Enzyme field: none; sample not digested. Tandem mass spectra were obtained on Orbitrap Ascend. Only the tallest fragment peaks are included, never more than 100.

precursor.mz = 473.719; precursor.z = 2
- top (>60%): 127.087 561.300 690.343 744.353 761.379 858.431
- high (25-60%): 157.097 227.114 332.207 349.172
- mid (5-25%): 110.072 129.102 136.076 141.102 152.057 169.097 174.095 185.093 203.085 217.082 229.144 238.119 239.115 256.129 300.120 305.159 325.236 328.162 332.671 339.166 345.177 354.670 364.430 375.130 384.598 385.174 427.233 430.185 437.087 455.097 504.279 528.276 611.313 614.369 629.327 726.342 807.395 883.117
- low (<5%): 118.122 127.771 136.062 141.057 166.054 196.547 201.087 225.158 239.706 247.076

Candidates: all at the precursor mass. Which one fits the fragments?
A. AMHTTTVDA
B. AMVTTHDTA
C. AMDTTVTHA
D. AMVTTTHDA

Answer: C
b and y ions with a match: 2 for A, 2 for B, 7 for C and 2 for D.

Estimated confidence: confident, 99%
Peak labels:
110.072	Imm-H
203.085	b2
227.114	y2
328.162	y3
427.233	y4
528.276	y5
611.313	y6-H2O
629.327	y6
726.342	y7-H2O
744.353	y7